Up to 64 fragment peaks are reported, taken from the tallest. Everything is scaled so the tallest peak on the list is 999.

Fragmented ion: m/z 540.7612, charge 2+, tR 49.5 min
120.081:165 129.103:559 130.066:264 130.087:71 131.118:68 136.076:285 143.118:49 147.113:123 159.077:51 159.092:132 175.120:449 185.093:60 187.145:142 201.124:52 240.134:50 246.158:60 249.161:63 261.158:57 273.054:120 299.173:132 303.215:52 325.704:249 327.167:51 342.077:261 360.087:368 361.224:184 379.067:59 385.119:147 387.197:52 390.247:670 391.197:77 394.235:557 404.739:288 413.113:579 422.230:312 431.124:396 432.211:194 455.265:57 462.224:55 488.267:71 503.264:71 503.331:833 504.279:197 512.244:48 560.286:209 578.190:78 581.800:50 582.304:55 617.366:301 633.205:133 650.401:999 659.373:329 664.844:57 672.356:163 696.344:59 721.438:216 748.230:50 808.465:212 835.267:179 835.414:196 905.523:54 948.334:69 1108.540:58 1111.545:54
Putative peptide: C(+39.99)ESAFLSKR (prob. 0.75)
Observed mass: 1079.508 Da
Fragment assignments:
175.12: y1
303.22: y2
390.25: y3
503.33: y4
650.40: y5
325.70: y5^2+
721.44: y6
361.22: y6^2+
808.47: y7
404.74: y7^2+
273.05: b2
360.09: b3
431.12: b4
578.19: b5
342.08: b3-H2O
413.11: b4-H2O
159.08: int(SA)
201.12: int(LS)
261.16: int(FL)
120.08: immonium F

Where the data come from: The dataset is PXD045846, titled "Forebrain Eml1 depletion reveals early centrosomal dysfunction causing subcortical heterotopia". The analysed material came from Mus musculus. The sample: strain: Neuro2A; material: cells; genotype: BioID-EML1 T243A mutant; treatment: biotin; dose: 0.05 mM; extract: streptavidin pull-down of biotinylated proteins. Digestion: trypsin. Note that the data were acquired on Q Exactive with HCD fragmentation.